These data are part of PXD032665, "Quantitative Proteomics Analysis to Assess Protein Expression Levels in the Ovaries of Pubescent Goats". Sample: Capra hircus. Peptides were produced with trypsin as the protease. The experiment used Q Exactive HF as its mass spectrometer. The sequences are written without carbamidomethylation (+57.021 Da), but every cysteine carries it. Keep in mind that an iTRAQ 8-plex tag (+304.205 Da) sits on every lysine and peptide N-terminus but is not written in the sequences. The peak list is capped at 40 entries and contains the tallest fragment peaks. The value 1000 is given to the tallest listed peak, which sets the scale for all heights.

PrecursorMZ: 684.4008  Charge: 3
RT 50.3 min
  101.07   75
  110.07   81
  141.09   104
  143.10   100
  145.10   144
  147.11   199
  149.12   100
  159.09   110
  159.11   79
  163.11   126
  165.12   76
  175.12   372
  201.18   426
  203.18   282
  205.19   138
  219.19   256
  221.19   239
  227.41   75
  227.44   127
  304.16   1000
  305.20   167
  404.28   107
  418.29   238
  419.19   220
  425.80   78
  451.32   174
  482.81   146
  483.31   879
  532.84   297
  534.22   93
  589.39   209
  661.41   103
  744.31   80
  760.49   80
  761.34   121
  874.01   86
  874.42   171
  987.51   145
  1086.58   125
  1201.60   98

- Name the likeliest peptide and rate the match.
  LKDVLLQVDDER 0.99

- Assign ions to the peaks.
  101.07 (immonium Q), 175.12 (y1), 304.16 (y2), 418.29 (b1), 419.19 (y3), 425.80 (b2 2+), 483.31 (b3 2+), 532.84 (b4 2+), 534.22 (y4), 589.39 (b5 2+), 744.31 (y6-NH3), 761.34 (y6), 874.42 (y7), 987.51 (y8), 1086.58 (y9), 1201.60 (y10)

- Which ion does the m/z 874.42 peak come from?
  You are looking at y7 at m/z 874.42, which corresponds to the last 7 residues (LQVDDER), charge 1+.

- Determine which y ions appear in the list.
  y1, y2, y3, y4, y6, y7, y8, y9 and y10.

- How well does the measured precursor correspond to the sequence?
  Calculated m/z 684.4034 implies an error of -3.8 ppm.

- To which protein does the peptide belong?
  Myosin-9 (A0A8C2N6Z5), residues 1931 to 1942; it is shared, with other genes numbering 5.